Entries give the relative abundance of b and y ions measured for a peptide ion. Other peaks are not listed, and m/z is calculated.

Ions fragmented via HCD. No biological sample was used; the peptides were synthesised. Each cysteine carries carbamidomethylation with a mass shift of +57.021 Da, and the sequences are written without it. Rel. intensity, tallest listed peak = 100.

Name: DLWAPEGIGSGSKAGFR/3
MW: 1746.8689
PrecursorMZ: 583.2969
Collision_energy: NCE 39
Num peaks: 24
175.119 23 y1
229.118 16 b2
322.187 2 y2
361.701 3 y7 2+
379.209 11 y3
405.217 6 y8 2+
415.198 18 b3
433.728 19 y9 2+
450.246 17 y4
486.235 8 b4
490.270 6 y10 2+
518.780 24 y11 2+
578.341 8 y5
583.302 13 y12 2+
631.828 36 y13 2+
665.373 7 y6
667.347 6 y14 2+
722.394 21 y7
809.426 18 y8
866.448 100 y9
979.532 12 y10
1036.553 46 y11
1165.596 20 y12
1262.649 6 y13

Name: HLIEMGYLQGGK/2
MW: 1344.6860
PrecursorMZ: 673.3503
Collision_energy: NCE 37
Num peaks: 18
147.113 10 y1
204.134 13 y2
251.150 100 b2
261.156 37 y3
364.234 13 b3
389.214 24 y4
493.277 9 b4
502.298 23 y5
624.317 4 b5
665.362 6 y6
681.339 12 b6
722.383 13 y7
844.402 14 b7
853.424 13 y8
957.486 4 b8
982.466 11 y9
1095.550 19 y10
1208.634 5 y11

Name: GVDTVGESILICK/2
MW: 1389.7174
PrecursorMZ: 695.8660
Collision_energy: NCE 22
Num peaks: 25
147.113 6 y1
157.097 8 b2
272.124 10 b3
307.143 31 y2
373.172 25 b4
420.228 17 y3
472.240 27 b5
509.784 2 y9 2+
529.262 3 b6
533.312 14 y4
560.308 2 y10 2+
617.821 5 y11 2+
646.396 5 y5
658.304 4 b7
733.428 15 y6
745.336 2 b8
858.420 2 b9
862.470 10 y7
919.492 100 y8
971.504 5 b10
1018.560 14 y9
1084.589 4 b11
1119.608 6 y10
1234.635 8 y11
1244.619 1 b12

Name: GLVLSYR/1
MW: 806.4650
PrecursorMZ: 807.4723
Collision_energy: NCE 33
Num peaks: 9
171.113 16 b2
175.119 60 y1
270.181 100 b3
338.182 12 y2
383.265 20 b4
425.214 12 y3
470.297 12 b5
538.298 9 y4
637.367 5 y5

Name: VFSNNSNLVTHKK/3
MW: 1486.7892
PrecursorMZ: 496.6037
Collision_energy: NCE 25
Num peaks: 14
147.113 2 y1
247.144 11 b2
275.208 2 y2
412.267 1 y3
463.775 1 y8 2+
513.314 5 y4
520.796 3 y9 2+
577.817 5 y10 2+
612.383 4 y5
621.333 100 y11 2+
694.868 44 y12 2+
725.467 1 y6
839.510 1 y7
926.542 1 y8